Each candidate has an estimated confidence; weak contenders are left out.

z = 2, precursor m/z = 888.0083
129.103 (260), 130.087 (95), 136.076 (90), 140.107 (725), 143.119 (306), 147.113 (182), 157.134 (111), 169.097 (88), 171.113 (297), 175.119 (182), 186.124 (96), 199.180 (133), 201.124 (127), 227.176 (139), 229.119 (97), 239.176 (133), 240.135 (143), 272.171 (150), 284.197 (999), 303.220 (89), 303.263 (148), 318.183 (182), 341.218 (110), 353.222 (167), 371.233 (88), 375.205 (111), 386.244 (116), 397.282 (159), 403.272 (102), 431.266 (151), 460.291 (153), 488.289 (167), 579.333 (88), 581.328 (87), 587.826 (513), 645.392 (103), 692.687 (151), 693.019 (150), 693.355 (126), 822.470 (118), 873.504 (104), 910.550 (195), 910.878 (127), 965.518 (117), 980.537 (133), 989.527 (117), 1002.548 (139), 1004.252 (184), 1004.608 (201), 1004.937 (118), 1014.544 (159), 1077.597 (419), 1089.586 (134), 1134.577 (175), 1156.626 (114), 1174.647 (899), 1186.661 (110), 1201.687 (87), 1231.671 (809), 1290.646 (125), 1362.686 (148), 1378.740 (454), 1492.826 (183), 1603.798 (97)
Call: GILLFGPPGTGK[+56.0262]SYLAK (probable, 90%)
Mods: propionylation on K12 | Formula: C85H135N19O22 | Intensity explained: 52% | Observed mass: 1774.002 Da | Stretches of unproven order: G1-I2, G9-T10, G11-K12, S13-A16
Peak annotations:
y1-H2O	129.103
y1-NH3	130.087
immonium Y	136.076
a2	143.119
y1	147.113
b2	171.113
internal-IL-CO	199.180
y2-NH3	201.124
internal-IL	227.176
b3	284.197
internal-LFG	318.183
b4	397.282
internal-LLFG	431.266
y5	581.328
y11++	587.826
y7	822.470
y9	980.537
y10	1077.597
y11-H2O	1156.626
y11	1174.647
y12	1231.671
y13	1378.740

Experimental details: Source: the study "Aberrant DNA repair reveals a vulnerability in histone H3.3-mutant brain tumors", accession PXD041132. Material from Homo sapiens was analysed. Sample conditions: strain: U2OS; material: cells (histone gel bands from total extract). Digestion enzyme: trypsin. Spectra from Q Exactive HF, fragmentation method HCD.